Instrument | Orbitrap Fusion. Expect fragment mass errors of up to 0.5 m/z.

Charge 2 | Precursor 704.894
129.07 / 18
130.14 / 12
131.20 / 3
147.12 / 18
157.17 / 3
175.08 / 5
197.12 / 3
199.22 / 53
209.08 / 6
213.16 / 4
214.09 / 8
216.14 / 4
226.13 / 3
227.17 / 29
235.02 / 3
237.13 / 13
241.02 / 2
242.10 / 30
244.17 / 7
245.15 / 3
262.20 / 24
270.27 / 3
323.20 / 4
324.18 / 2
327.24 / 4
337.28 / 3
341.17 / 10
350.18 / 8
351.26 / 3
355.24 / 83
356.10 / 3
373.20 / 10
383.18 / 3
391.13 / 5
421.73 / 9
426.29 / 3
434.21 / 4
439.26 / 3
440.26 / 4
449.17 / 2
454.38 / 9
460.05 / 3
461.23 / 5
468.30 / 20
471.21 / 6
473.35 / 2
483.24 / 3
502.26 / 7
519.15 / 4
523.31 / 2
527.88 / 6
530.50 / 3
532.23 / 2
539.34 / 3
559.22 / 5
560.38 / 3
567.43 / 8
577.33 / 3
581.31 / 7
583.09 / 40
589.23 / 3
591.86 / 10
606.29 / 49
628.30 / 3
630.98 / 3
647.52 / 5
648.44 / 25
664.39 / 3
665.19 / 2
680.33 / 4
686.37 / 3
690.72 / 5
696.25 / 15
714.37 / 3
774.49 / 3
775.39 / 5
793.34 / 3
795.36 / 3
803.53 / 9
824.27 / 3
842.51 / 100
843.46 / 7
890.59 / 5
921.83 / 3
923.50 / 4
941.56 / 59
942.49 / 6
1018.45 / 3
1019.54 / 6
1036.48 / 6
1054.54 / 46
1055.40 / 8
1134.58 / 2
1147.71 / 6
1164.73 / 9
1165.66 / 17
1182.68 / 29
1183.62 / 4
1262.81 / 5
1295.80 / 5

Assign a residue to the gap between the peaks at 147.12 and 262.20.
The separation is 115.08, consistent with aspartate (D) at residue mass 115.03.

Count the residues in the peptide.
The peptide is 12 residues long.

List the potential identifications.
{"KLVELT[Phospho]KAAIDK": "85%"}

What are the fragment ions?
y1-H2O 129.07, y1 147.12, a2 214.09, b2 242.10, y2 262.20, b3 341.17, b11-H3PO4^2 or b5 583.09, y11-H3PO4^2 591.86, y6-NH3 628.30, b10 1147.71, b11-H3PO4 1164.73, y11-H3PO4 1182.68, y11-H3PO4 iso1 1183.62

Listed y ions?
y1 and y2.